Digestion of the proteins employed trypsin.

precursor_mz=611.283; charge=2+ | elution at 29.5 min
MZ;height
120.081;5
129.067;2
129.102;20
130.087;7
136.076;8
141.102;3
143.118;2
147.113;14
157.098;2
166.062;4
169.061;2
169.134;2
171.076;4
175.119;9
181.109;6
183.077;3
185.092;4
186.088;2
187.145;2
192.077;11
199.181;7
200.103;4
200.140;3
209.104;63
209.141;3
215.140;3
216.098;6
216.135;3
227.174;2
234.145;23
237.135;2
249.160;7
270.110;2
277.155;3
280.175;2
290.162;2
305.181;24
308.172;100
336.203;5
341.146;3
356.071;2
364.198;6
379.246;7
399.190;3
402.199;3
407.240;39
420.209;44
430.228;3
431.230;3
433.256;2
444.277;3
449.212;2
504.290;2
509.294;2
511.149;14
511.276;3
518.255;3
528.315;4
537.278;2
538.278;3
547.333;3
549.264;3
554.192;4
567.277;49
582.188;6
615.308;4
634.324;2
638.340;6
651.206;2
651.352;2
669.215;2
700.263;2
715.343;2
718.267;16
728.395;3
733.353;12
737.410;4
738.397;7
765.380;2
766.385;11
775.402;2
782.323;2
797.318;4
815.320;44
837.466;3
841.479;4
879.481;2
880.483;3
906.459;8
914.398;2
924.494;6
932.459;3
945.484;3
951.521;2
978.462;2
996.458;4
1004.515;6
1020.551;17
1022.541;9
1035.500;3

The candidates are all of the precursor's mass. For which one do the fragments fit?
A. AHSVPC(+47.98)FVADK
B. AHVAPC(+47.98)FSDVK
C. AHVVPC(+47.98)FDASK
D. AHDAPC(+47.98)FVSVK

C

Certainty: strong, 90%
Fragment matches: b3 (308.17); b2 (209.10); y5 (567.28); y7 (815.32); y4 (420.21); b4 (407.24); y3 (305.18); y2 (234.15); y1-H2O (129.10); y6 (718.27); int PC(+47.98)FD (511.15); y1 (147.11); y1-NH3 (130.09); a4 (379.25); int PC(+47.98)FDA (582.19); a2 (181.11); immonium F (120.08); int HVV (336.20); y7-H2O (797.32); y2-H2O (216.14); int HV-CO (209.14); y4-H2O (402.20); y5-H2O (549.26); int HVVP (433.26); int HV (237.14); a3 (280.18); y8 (914.40); int PC(+47.98)FDAS (669.22); b3-H2O (290.16); y6-H2O (700.26); b5 (504.29)